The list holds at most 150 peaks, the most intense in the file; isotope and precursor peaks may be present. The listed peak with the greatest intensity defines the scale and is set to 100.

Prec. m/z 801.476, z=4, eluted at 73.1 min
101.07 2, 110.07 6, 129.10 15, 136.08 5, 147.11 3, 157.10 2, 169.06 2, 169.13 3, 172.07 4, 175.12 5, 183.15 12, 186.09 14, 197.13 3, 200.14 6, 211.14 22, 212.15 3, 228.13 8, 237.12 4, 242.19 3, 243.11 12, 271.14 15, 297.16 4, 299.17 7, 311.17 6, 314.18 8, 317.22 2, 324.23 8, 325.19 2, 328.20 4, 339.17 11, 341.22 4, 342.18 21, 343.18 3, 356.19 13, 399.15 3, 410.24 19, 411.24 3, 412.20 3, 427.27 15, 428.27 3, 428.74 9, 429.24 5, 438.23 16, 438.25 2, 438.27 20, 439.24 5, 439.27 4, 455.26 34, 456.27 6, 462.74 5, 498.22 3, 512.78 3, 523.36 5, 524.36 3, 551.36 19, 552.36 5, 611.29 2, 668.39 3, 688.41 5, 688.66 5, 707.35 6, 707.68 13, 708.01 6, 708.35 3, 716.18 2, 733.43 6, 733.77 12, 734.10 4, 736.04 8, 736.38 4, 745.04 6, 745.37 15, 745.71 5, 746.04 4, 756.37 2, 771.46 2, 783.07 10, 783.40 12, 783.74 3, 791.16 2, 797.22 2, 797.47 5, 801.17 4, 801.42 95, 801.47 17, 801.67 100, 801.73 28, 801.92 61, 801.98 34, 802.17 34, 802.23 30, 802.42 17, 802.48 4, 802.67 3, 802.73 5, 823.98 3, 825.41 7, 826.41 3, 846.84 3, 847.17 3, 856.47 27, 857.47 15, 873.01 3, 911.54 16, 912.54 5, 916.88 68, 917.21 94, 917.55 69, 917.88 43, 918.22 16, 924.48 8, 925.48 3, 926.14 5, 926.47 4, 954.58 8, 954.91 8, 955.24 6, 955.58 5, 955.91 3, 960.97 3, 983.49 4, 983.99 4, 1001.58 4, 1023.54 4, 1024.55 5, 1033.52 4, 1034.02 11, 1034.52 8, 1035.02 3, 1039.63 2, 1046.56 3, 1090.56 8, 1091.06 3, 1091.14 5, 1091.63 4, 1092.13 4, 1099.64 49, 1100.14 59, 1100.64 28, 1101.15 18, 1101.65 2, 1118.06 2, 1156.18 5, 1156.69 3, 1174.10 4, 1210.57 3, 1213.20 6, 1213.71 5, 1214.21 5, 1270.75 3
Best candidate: VGNALPLINIPVGTVVHNIELKPGKGGQLVR (90%)
PTMs: none | Formula: C145H248N42O39 | Share of listed intensity explained: 54% | Bonds covered: 13 of 30 | Organism: Bacillus subtilis | Measured neutral mass: 3201.875 Da | Order taken from the database: V1-G2, P6-L7, P11-V12, G13-V15, V16-L21, P23-V30
Fragment ions:
101.07  imm. Q
110.07  imm. H
129.10  a2
157.10  b2
175.12  y1
243.11  internal-GNA
271.14  b3
299.17  internal-NAL
314.18  a4
324.23  internal-LPL
325.19  internal-NIP
341.22  internal-LIN
342.18  b4
343.18  b4 isotope
356.19  internal-GNAL
427.27  a5
428.27  a5 isotope
438.23  b5-NH3
438.27  internal-PLIN
439.24  b5-NH3 isotope
439.27  internal-PLIN isotope
455.26  b5
456.27  b5 isotope
551.36  internal-PLINI
552.36  internal-PLINI isotope
733.43  y21 3+
733.77  y21 3+ isotope
734.10  y21 3+ 2nd isotope
797.22  p-NH3 4+
797.47  p-NH3 4+ isotope
801.47  p 4+
801.73  p 4+ isotope
801.98  p 4+ 2nd isotope
802.23  p 4+ 3rd isotope
846.84  y24 3+
847.17  y24 3+ isotope
873.01  y16 2+
911.54  y9
912.54  y9 isotope
916.88  y26 3+
917.21  y26 3+ isotope
917.55  y26 3+ 2nd isotope
917.88  y26 3+ 3rd isotope
954.58  y27 3+
954.91  y27 3+ isotope
955.24  y27 3+ 2nd isotope
955.58  y27 3+ 3rd isotope
1001.58  y19 2+
1039.63  y10
1091.14  y21-NH3 2+
1091.63  y21-NH3 2+ isotope
1092.13  y21-NH3 2+ 2nd isotope
1099.64  y21 2+
1100.14  y21 2+ isotope
1100.64  y21 2+ 2nd isotope
1101.15  y21 2+ 3rd isotope
1156.18  y22 2+
1156.69  y22 2+ isotope
1213.20  y23 2+
1213.71  y23 2+ isotope
1214.21  y23 2+ 2nd isotope

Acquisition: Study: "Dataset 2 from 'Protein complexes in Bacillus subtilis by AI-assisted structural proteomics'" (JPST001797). Sample from Bacillus subtilis subsp. subtilis str. 168. Sample conditions: strain: 168; material: cell debris (insoluble fraction); treatment: in-cell crosslinking with DSSO; fraction: SCX 13. Proteolytic enzyme: trypsin. Note that the instrument was Q Exactive HF.